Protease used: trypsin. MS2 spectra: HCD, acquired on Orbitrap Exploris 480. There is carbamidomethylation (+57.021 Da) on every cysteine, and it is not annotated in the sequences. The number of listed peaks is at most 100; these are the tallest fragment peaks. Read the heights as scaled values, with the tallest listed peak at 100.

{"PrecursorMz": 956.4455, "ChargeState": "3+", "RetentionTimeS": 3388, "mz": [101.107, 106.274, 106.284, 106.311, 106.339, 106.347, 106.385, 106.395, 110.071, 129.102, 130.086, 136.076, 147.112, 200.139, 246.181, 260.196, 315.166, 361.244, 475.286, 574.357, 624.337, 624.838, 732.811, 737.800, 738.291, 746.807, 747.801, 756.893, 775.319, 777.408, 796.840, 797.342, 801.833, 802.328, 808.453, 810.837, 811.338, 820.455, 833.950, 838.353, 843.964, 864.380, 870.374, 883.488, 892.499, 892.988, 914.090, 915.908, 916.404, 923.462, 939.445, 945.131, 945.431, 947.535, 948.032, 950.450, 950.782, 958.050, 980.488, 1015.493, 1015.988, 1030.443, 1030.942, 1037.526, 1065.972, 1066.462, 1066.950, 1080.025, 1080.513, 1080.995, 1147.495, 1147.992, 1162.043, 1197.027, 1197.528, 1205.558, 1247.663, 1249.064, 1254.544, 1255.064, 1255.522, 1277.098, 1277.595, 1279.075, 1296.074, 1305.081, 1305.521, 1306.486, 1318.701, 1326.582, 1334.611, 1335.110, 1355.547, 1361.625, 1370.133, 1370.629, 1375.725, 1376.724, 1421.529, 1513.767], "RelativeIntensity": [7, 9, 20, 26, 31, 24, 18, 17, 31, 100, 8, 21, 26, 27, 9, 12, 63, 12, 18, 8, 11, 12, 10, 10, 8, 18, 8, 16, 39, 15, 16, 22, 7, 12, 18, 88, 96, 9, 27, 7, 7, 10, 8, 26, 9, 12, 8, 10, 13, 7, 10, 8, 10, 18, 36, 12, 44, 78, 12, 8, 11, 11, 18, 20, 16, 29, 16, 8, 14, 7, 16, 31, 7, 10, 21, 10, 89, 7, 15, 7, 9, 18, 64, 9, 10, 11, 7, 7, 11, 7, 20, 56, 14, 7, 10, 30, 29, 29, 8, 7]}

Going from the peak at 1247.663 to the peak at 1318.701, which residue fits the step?
Difference 71.038, in line with alanine (A) (residue mass 71.037).

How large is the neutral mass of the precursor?
The neutral mass is 2866.315 Da, from (m/z − 1.00728) × 3.

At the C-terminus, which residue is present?
Lysine, i.e. K.

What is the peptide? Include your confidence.
KADGSSYEANCATHGAPLGGDAYVNTIK
Reliability: 99%

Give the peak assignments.
y1 147.112 | y2 260.196 | y3 361.244 | y4 475.286 | y5 574.357 | y7 808.453 | y10 1037.526 | y12 1247.663 | y12^2 624.337 | y13 1318.701 | y14 1375.725 | y15^2 756.893 | y20^2 1015.493 | y21^2 1080.025 | y25^2 1277.098 | y26^2 1334.611 | y27^2 1370.133 | b2 200.139 | b3 315.166 | b8 838.353 | b13 1355.547 | b14^2 746.807 | b15^2 775.319 | b16^2 810.837 | b18^2 915.908 | b21^2 1030.443 | b22^2 1065.972 | b23^2 1147.495 | b24^2 1197.027 | y1-H2O 129.102 | y1-NH3 130.086 | y27-NH3^2 1361.625 | b14-H2O^2 737.800 | b14-NH3^2 738.291 | b16-H2O^2 801.833 | b16-NH3^2 802.328 | b26-NH3^2 1296.074 | a1 101.107 | prec-H2O^3 950.450 | prec-NH3^3 950.782 | immonium H 110.071 | immonium Y 136.076 | y12^2 iso1 624.838 | b16^2 iso1 811.338 | b18^2 iso1 916.404 | y20^2 iso1 1015.988 | b21^2 iso1 1030.942 | b23^2 iso1 1147.992 | b24^2 iso1 1197.528 | y26^2 iso1 1335.110 | y27^2 iso1 1370.629 | y14 iso1 1376.724

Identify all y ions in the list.
y1, y2, y3, y4, y5, y7, y10, y12, y13, y14, y15, y20, y21, y25, y26 and y27.

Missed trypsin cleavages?
Uncut after K1; total 1.

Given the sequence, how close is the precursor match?
Computed m/z 956.4470, giving -1.6 ppm error.

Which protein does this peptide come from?
transketolase (BT_0347, Q8AAW5, Bacteroides thetaiotaomicron), residues 250 to 277 (not unique: other genes encoding it, 18).